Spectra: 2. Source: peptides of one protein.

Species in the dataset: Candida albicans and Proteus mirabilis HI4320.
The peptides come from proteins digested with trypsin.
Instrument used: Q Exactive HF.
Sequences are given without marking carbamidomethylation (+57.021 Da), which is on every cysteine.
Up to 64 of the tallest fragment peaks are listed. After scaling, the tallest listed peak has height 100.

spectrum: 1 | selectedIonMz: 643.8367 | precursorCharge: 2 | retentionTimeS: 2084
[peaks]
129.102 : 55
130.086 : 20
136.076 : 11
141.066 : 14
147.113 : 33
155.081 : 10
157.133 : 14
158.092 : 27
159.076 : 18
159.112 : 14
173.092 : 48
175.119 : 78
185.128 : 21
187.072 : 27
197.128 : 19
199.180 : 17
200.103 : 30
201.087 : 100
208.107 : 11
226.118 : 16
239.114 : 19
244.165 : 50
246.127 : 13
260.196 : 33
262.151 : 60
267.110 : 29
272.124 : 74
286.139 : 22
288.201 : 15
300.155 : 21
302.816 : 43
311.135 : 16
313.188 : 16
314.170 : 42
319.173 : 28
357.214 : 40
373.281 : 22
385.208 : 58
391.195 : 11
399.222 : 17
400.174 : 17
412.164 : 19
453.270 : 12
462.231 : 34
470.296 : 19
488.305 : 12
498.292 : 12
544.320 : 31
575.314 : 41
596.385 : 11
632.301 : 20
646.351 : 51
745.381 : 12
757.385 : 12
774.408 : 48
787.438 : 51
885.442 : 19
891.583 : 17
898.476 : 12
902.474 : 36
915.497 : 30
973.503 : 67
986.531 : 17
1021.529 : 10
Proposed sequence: AEIAQQALAESR
ID confidence: confident
Fragment matches: 157.133 internal IA-CO, 158.092 y1-NH3, 173.092 a2, 175.119 y1, 185.128 internal IA, 200.103 internal AQ, 201.087 b2, 262.151 y2, 313.188 internal IAQ, 314.170 b3, 357.214 a4, 385.208 b4, 391.195 y3, 462.231 y4, 575.314 y5, 646.351 y6, 757.385 y7-NH3, 774.408 y7, 885.442 y8-NH3, 902.474 y8, 973.503 y9

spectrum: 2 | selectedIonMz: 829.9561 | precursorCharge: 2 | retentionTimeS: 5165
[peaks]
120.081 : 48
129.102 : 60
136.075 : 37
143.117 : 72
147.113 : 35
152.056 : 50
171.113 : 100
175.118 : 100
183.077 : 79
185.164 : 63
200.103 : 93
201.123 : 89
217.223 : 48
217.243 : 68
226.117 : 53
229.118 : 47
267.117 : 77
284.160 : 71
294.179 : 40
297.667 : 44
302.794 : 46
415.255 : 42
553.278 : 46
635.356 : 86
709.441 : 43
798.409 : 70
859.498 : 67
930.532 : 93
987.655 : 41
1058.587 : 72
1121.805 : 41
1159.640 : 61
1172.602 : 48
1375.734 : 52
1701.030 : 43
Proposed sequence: AVISETQAQLTQLTR
ID confidence: confident
Fragment matches: 143.117 a2, 171.113 b2, 175.118 y1, 859.498 y7, 930.532 y8, 1058.587 y9, 1159.640 y10, 1375.734 y12

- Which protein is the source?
  Histidinol dehydrogenase (hisD, B4ET03, Proteus mirabilis).

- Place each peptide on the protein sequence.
  AVISETQAQLTQLTR (283-297), AEIAQQALAESR (298-309).

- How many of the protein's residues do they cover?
  6%, that is 27 of 438 residues.